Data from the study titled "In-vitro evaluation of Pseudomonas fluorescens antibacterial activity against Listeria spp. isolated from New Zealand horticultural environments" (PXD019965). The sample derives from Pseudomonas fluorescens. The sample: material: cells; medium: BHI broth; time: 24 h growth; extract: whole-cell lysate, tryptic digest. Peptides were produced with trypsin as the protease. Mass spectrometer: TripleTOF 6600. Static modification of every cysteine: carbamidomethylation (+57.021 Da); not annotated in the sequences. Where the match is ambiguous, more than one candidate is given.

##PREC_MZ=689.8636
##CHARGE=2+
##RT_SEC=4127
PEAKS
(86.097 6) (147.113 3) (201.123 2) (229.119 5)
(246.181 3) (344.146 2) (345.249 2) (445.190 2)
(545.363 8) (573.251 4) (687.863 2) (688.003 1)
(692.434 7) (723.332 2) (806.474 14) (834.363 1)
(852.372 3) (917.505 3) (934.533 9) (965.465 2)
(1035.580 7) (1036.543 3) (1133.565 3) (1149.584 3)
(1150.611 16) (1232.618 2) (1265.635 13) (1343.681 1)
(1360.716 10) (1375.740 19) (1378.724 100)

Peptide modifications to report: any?
No, there is none to report.

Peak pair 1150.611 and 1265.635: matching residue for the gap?
A difference of 115.024 is observed; it matches aspartate (D), residue mass 115.027.

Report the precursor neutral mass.
With 1.00728 as the proton mass, (m/z − 1.00728) × 2 = 1377.713 Da.

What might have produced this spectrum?
IDDTQNFSLVVK, 0.99

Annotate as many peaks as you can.
ion	m/z
imm. L/I	86.10
y1	147.11
a2	201.12
b2	229.12
y2	246.18
b3	344.15
y3	345.25
b4	445.19
y5	545.36
b5	573.25
y6	692.43
y7	806.47
b7	834.36
y8-NH3	917.51
y8	934.53
y9	1035.58
y10	1150.61
b11	1232.62
y11	1265.64
prec	1378.72

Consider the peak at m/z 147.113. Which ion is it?
m/z 147.113, ion y1, the last residue (K), charge 1+.

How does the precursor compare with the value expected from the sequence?
The calculated m/z is 689.8643, so the error is -1.0 ppm.